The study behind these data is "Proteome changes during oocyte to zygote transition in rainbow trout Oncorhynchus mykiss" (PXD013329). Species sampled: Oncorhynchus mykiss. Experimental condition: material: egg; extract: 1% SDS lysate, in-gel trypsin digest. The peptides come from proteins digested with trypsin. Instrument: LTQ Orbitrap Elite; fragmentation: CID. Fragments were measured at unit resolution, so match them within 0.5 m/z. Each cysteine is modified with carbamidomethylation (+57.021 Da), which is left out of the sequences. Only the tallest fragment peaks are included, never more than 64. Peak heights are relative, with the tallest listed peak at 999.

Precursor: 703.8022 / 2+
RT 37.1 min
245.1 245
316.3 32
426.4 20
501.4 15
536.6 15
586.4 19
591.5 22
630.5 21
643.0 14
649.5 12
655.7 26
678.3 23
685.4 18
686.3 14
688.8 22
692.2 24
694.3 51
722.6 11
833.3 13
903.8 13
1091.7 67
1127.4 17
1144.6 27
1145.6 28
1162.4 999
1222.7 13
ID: VITM(+15.99)NEEEEAPE (more likely than not)
Observed mass: 1405.590 Da
Ion assignments: y2 = 245.1 | y3 = 316.3 | b7 = 833.3 | b10-H2O = 1144.6 | b10-NH3 = 1145.6 | b10 = 1162.4